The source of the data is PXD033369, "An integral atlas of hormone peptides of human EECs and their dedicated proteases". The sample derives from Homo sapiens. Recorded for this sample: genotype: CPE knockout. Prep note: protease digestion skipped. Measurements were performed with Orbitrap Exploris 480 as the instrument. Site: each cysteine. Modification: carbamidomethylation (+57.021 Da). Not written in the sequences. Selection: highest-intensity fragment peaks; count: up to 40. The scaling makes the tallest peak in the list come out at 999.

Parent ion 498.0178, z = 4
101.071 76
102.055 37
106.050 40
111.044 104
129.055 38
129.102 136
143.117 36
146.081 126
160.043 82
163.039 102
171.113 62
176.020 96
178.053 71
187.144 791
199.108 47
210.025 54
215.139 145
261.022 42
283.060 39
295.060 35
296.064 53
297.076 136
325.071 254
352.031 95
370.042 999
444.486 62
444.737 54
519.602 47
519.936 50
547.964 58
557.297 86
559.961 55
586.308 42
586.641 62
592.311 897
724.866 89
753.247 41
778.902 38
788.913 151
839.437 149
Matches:
- TLPTKETIEQEKRSEIS (confidence 90%)
Elemental formula: C84H145N23O32; Calculated mass: 1988.0426 Da; Bond coverage: 6 of 16; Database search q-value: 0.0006; Protein: Thymosin beta-10 (TMSB10, P63313); Location: 28-44; Measured neutral mass: 1988.042 Da
Identified fragments: 101.071 is imm Q | 102.055 is imm E | 106.050 is y1 | 171.113 is internal PT-CO | 187.144 is a2 | 199.108 is internal PT | 215.139 is b2 | 444.486 is y15(4+) | 444.737 is y15(4+) 13C | 547.964 is b14(3+) | 557.297 is internal PTKET | 559.961 is y14(3+) | 592.311 is y15(3+) | 724.866 is y12(2+) | 788.913 is y13(2+) | 839.437 is y14(2+)